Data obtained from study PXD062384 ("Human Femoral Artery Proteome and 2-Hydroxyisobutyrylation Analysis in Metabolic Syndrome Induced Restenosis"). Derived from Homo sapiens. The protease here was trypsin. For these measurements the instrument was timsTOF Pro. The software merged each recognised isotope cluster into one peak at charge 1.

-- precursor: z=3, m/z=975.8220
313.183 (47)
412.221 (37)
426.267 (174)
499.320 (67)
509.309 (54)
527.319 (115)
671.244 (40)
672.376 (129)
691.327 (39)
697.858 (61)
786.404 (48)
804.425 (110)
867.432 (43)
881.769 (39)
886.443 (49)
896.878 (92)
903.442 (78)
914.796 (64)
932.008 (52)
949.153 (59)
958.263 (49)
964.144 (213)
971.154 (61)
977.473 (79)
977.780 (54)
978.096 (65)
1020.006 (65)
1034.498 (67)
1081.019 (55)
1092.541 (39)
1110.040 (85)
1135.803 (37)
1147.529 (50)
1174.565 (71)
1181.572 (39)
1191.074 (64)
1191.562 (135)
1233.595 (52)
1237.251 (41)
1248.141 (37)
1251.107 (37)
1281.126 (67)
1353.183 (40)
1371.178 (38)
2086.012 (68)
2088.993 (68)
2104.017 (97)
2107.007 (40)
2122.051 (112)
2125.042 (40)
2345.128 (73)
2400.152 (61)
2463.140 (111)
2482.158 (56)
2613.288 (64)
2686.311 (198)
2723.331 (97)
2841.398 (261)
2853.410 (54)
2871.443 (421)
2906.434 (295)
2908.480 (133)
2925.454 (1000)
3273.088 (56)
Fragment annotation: no assignments
Interpretation: no confident match
Observed mass: 2924.444 Da